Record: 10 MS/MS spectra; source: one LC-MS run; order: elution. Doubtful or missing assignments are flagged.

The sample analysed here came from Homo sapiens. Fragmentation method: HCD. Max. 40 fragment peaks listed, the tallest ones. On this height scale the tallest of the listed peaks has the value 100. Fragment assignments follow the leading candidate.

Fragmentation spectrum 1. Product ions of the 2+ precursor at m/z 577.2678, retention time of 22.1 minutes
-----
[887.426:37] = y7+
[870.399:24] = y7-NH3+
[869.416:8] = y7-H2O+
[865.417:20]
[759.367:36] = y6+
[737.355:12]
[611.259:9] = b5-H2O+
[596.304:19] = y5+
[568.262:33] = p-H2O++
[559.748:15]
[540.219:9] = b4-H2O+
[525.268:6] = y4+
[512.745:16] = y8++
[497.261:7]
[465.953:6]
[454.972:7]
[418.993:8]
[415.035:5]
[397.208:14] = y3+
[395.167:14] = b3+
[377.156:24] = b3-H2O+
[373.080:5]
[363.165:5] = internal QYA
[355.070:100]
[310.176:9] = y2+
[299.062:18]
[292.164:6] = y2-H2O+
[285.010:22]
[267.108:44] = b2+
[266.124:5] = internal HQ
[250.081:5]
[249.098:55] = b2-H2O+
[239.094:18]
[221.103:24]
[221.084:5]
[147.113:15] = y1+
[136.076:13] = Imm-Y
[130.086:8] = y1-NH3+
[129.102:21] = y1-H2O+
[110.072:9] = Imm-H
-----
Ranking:
1. EHQYAQSYK	99%
Chemical formula: C51H72N14O17
Theoretical neutral mass: 1152.5200 Da
Share of listed intensity explained: 61%
Backbone bonds with an ion: 8 of 8
Species: Homo sapiens
Order taken from the database: none

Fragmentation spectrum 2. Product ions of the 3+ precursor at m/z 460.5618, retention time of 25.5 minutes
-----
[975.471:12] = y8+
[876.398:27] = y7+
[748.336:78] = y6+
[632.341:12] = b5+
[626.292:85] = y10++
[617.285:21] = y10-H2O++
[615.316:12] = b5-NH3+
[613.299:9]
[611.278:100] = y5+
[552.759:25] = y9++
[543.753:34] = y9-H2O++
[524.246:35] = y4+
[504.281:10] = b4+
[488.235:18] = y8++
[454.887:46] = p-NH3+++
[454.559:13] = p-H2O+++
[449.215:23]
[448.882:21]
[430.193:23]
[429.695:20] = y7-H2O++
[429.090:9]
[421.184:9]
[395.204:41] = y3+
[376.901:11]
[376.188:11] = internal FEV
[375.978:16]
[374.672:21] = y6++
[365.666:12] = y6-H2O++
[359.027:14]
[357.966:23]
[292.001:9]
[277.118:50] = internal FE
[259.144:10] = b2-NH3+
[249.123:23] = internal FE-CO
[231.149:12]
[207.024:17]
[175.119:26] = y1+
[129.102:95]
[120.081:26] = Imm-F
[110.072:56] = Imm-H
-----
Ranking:
1. KFEVQHSEGYR	99%
Chemical formula: C61H90N18O19
Theoretical neutral mass: 1378.6630 Da
Share of listed intensity explained: 74%
Backbone bonds with an ion: 9 of 10
Species: Homo sapiens
Order taken from the database: G9-Y10

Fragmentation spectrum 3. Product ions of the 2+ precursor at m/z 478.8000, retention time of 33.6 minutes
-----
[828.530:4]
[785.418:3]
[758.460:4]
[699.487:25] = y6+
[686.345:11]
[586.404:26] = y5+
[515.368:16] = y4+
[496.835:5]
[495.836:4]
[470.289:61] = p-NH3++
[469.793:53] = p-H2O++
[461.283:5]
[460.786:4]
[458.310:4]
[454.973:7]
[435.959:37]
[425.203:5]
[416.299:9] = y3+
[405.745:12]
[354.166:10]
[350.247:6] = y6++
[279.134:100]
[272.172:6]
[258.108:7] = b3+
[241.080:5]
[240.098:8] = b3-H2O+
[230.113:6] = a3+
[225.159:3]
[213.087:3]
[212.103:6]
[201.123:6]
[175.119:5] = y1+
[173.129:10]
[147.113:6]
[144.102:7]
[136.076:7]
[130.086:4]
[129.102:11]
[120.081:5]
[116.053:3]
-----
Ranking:
1. (+42.01)-SAGLAVKLR	99%
Chemical formula: C42H77N13O12
Theoretical neutral mass: 955.5815 Da
Share of listed intensity explained: 43%
Backbone bonds with an ion: 5 of 8
Order taken from the database: S1-G3, K7-L8

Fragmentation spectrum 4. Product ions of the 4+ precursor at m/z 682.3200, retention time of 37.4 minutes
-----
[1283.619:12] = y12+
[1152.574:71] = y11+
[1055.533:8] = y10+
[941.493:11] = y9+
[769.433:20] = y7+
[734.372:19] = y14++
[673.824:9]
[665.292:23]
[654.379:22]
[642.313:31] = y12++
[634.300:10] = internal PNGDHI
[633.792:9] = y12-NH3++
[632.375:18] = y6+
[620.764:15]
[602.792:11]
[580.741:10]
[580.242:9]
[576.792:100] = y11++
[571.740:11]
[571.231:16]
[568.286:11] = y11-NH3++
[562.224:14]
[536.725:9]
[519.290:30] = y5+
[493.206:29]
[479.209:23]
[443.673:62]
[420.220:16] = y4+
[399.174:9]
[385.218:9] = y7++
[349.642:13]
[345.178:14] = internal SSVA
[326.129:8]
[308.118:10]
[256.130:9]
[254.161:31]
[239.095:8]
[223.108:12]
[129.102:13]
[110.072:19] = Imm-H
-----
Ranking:
1. (+42.01)-M(+15.99)HGHDHNVSSVAIMPNGDHIVSASR	90%
Chemical formula: C112H176N38O38S2
Theoretical neutral mass: 2725.2449 Da
Share of listed intensity explained: 52%
Backbone bonds with an ion: 9 of 24
Species: Homo sapiens
Order taken from the database: M1-V11, A12-I13, G17-D18, S22-R25

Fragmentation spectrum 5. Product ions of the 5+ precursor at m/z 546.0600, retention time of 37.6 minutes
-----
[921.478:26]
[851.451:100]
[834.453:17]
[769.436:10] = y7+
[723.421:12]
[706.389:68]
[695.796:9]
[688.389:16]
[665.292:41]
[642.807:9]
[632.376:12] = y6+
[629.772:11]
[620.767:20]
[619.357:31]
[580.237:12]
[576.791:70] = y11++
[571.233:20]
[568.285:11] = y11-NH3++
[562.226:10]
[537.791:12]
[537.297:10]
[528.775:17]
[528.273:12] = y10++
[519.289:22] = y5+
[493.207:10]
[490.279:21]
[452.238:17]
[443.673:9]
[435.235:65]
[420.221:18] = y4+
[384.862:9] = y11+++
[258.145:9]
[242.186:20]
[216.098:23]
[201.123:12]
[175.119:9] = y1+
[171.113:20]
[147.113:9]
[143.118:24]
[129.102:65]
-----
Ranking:
1. (+42.01)-MHGHDHNVSSVAIM(+15.99)PNGDHIVSASR	45%
2. (+42.01)-M(+15.99)HGHDHNVSSVAIMPNGDHIVSASR	40%
The peaks do not settle the modification site.
Species: Homo sapiens

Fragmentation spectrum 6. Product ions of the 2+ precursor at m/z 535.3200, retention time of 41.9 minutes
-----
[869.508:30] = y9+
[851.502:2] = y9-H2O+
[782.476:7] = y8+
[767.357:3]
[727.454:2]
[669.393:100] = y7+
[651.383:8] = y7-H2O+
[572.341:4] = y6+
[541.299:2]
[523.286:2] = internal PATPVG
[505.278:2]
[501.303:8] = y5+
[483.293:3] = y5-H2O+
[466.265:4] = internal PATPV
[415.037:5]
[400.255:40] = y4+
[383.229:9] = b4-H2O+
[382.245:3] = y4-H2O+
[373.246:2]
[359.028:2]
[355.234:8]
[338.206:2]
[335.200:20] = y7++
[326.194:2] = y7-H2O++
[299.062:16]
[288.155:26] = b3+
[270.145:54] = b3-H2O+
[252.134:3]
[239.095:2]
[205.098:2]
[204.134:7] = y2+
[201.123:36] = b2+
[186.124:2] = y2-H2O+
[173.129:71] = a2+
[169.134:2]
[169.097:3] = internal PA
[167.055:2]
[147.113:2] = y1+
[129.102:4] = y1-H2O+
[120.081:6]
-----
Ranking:
1. SLSLPATPVGK	90%
Chemical formula: C48H84N12O15
Theoretical neutral mass: 1068.6179 Da
Share of listed intensity explained: 88%
Backbone bonds with an ion: 8 of 10
Species: Homo sapiens
Order taken from the database: S1-L2, P8-V9

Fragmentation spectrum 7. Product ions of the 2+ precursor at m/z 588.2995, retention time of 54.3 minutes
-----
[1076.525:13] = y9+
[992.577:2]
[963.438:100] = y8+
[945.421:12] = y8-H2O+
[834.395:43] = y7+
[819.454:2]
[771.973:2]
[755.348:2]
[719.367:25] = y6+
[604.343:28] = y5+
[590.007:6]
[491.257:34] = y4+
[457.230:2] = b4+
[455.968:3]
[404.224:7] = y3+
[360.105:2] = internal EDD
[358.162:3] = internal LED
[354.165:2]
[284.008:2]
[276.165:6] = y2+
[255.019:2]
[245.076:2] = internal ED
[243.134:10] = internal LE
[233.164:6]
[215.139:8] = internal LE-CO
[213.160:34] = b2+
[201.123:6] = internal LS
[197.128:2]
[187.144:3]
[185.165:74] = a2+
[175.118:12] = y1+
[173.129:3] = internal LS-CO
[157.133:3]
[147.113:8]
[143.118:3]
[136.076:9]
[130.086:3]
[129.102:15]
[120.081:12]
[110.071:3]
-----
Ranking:
1. VLEDDLSQTR	99%
Chemical formula: C48H82N14O20
Theoretical neutral mass: 1174.5830 Da
Share of listed intensity explained: 82%
Backbone bonds with an ion: 9 of 9
Species: Homo sapiens
Order taken from the database: none

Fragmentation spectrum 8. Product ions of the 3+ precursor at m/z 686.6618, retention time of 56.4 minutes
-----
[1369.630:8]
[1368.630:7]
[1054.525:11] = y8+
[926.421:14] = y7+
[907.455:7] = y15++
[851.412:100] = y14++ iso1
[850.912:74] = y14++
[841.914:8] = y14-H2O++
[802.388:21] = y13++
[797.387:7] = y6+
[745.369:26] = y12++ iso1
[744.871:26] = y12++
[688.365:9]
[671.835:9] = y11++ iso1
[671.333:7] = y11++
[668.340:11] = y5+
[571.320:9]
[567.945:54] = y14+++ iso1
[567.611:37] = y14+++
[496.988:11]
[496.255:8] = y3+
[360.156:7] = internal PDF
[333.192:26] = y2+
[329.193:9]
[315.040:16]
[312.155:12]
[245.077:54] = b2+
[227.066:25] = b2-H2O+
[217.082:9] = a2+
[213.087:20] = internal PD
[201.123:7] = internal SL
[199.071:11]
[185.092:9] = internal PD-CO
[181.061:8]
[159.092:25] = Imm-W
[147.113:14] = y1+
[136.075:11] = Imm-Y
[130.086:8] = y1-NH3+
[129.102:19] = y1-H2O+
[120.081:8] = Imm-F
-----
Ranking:
1. EDIPDFSSLKEETAYWK	99%
Chemical formula: C94H136N20O32
Theoretical neutral mass: 2056.9630 Da
Share of listed intensity explained: 87%
Backbone bonds with an ion: 12 of 16
Species: Homo sapiens
Order taken from the database: E1-D2, S7-L9, T13-A14

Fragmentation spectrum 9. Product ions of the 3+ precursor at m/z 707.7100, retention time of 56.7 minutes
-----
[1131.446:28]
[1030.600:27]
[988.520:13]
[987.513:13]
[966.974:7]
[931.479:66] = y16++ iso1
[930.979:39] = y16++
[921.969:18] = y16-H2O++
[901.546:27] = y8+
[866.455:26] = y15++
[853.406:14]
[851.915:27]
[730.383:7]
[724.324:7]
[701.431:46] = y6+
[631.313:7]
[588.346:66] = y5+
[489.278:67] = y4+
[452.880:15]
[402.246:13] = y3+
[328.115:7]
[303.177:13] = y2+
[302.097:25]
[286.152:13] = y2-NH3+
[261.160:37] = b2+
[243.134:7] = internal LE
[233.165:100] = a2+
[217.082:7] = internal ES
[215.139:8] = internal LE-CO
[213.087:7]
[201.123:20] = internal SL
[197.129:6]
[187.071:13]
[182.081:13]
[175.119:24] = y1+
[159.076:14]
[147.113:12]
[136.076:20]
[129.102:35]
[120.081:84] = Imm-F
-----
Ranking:
1. FLESELDEKESLLVSVQR	99%
Chemical formula: C93H153N23O33
Theoretical neutral mass: 2120.1001 Da
Share of listed intensity explained: 68%
Backbone bonds with an ion: 9 of 17
Species: Homo sapiens
Order taken from the database: F1-L2, S4-E10, S11-L12

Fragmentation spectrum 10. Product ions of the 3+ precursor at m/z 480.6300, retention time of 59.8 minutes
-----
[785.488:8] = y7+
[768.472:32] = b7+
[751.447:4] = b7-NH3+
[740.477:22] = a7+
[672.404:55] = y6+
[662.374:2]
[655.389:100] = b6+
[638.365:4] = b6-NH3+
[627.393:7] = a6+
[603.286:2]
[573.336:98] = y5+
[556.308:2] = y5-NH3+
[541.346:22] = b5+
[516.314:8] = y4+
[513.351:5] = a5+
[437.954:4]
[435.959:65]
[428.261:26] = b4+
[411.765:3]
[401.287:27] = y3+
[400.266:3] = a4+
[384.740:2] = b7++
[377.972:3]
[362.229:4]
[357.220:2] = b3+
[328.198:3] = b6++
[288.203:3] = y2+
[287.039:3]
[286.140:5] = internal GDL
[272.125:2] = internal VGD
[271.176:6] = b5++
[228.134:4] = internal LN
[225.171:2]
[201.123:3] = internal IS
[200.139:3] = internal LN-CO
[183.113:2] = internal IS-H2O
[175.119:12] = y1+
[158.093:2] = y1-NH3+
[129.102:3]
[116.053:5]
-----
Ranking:
1. RISALNIVGDLLR	99%
Chemical formula: C63H114N20O18
Theoretical neutral mass: 1438.8620 Da
Share of listed intensity explained: 83%
Backbone bonds with an ion: 10 of 12
Order taken from the database: R1-S3